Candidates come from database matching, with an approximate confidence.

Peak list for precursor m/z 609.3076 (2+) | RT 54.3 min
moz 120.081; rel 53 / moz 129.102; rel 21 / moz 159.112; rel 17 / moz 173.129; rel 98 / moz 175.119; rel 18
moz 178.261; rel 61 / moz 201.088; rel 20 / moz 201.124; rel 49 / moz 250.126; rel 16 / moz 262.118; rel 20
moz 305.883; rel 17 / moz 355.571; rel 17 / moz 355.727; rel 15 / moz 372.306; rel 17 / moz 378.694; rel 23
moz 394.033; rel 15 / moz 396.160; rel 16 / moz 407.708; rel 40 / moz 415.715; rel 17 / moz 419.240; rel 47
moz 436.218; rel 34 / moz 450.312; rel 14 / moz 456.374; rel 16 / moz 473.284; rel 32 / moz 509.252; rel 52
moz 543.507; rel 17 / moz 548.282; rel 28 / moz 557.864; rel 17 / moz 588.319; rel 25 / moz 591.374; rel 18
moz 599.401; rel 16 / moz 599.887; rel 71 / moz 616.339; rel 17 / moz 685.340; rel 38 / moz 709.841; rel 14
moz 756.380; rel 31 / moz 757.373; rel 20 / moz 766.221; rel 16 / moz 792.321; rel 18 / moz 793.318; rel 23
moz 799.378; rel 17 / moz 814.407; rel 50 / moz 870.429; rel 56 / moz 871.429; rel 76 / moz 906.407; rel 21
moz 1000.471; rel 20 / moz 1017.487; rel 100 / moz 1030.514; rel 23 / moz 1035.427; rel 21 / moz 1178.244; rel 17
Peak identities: 175.119 (y1), 419.240 (y3), 548.282 (y4), 685.340 (y5), 756.380 (y6), 378.694 (y6++), 870.429 (y7), 1017.487 (y8), 509.252 (y8++), 201.124 (b2), 799.378 (b7), 1000.471 (y8-NH3), 173.129 (a2), 262.118 (int FN), 120.081 (immonium F)
Leading candidate: TVFNAHEPFR
Assignment confidence: firm, 99%
PTMs: none
Monoisotopic mass: 1216.5989 Da
Error: +1.4 ppm
Backbone bonds with an ion: 7 of 9
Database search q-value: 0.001
Protein match: E3 ubiquitin-protein ligase RNF5 (RNF5, Q99942)
Location: 136-145

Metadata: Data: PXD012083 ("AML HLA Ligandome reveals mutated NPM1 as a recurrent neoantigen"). This sample is of Homo sapiens origin. Conditions of this sample: clinical group: acute myeloid leukemia; extract: HLA-bound peptides (immunoprecipitation). The peptides were analyzed without enzymatic digestion. Which fragmentation method? HCD.